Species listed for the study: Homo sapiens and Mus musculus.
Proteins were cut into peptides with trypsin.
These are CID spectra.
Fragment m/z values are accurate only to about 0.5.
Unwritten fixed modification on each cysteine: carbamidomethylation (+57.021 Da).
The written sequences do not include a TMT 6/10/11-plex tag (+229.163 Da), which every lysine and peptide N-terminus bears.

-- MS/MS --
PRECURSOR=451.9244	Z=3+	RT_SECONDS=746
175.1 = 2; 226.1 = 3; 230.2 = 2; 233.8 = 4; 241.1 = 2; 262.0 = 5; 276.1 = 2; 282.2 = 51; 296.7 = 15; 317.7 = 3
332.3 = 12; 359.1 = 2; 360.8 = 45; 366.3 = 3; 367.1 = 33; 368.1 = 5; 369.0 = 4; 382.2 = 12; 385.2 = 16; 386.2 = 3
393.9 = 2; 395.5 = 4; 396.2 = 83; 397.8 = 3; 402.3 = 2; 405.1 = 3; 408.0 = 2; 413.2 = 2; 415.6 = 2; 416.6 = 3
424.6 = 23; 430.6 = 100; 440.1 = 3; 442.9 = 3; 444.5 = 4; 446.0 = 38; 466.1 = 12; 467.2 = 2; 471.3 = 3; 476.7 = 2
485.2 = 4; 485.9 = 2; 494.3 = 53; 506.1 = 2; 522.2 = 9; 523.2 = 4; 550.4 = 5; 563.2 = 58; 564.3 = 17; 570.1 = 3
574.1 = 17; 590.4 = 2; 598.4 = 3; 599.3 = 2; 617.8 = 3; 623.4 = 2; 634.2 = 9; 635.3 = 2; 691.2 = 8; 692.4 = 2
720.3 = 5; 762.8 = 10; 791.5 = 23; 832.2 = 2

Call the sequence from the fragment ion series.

From precursor m/z 451.9244 and charge 3+, the neutral mass comes to 1352.751 Da.

y series (read from the C-terminus; start 19.018, water plus a proton):
y1 175.1: +156.1 = R
y(n) 466.1: +291.0 = a mass that would fit C(+57.02) + M, or Q + Y
y(n) 563.2: +97.1 = P
y(n) 634.2: +71.0 = A
y(n) 691.2: +57.0 = G
What remains between the final y ion and the whole peptide (MH+)? 662.6 = residues left unassigned

For the b series, read from the N-terminus and start from a proton (1.007):
b1 367.1: +366.1 = H with the terminal +229.16
b(n) 720.3: +353.2 = residues left unassigned
b(n) 791.5: +71.2 = A

Given the precursor mass, the b ion at 367.1 and the y ion at 691.2 break bonds that are 296.5 apart: residues left unassigned

What the steps support is H<296.5>GAP<291.0>R; they leave the rest open.

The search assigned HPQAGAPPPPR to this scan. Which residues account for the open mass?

The gap of 296.5 is PQA, calculated 296.148.
The gap of 291.0 is PPP, calculated 291.158.
Calculated mass 1352.752 Da; observed 1352.751 Da.

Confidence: very high
Fragment ions: b6^2 = 396.2; y5 = 563.2; y10^2 = 494.3; y5^2 = 282.2; b5^2 = 360.8; b1 = 367.1; b6 = 791.5; b3-18 = 574.1; b3^2 = 296.7; b4^2 = 332.3; y4 = 466.1; y8^2 = 382.2; y6 = 634.2; y7 = 691.2; b5 = 720.3; b1 M+1 = 368.1; y6^2 = 317.7; y1 = 175.1; y4 M+1 = 467.2; b10^2 = 590.4; y6 M+1 = 635.3